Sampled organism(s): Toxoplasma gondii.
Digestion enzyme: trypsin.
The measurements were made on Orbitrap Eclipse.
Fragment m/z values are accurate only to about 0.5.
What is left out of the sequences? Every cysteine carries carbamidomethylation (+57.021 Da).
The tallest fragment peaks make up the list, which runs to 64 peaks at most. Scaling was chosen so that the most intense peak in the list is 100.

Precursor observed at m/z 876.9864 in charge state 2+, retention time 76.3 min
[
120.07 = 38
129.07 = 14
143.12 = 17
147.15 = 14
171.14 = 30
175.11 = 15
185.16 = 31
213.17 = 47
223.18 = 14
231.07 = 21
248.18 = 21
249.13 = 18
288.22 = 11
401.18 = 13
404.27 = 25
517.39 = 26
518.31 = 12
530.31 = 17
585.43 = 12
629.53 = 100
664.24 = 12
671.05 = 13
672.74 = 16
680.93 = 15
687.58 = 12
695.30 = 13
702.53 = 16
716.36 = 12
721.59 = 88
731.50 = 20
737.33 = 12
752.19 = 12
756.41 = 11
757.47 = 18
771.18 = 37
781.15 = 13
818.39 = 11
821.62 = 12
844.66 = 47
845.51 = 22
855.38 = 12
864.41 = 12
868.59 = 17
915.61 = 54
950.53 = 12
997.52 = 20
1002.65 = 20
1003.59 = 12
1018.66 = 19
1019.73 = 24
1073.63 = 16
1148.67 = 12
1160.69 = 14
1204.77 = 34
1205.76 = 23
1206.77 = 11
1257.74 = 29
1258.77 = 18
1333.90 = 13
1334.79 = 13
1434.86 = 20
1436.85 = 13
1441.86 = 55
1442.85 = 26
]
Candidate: IVVPSPSASPAFASPLGR
Certainty: 99%
Competing matches: none in contention
Precursor mass error: +0.7 ppm
Matched intensity: 43%
Species: Toxoplasma gondii
Order not shown by the fragments: I1-V2, P4-S5, P10-G17
Explained peaks: imm F at 120.07; y1 at 175.11; a2 at 185.16; b2 at 213.17; y13(2+) at 629.53; y15(2+) at 721.59; y16(2+) at 771.18; y9 at 915.61; y10 at 1002.65; y10 M+1 at 1003.59; y11 at 1073.63; y12 at 1160.69; y13 at 1257.74; y13 M+1 at 1258.77; y15 at 1441.86; y15 M+1 at 1442.85